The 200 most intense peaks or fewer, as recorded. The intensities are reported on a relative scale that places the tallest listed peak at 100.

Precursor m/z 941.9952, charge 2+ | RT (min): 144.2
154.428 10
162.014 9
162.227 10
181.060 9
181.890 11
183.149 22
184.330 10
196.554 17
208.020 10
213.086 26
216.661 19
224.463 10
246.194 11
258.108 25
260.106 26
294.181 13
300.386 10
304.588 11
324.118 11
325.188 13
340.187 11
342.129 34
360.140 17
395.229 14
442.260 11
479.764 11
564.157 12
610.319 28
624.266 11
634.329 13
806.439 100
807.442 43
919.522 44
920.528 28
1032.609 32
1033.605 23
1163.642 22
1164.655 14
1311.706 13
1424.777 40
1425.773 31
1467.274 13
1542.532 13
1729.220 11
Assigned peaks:
* 294.181 = y2+
* 325.188 = internal PVGA
* 395.229 = y3+
* 610.319 = y6+
* 806.439 = y8+
* 807.442 = y8+ iso1
* 919.522 = y9+
* 920.528 = y9+ iso1
* 1032.609 = y10+
* 1033.605 = y10+ iso1
* 1163.642 = y11+
* 1164.655 = y11+ iso1
Candidate: LAMQEFMILPVGASTFK - 90%
Mass error: +1.4 ppm
Backbone bonds with an ion: 7 of 16
Source protein: phosphopyruvate hydratase (eno1b, A0A671XLB5)
Taxon: Sparus aurata
Neutral mass: 1881.976 Da

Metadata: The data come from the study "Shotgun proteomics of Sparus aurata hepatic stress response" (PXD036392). This sample is of Sparus aurata origin. The sample: material: liver; trial: overcrowding; time: 54 days. Digestion of the proteins employed trypsin. The mass spectrometer was Q Exactive.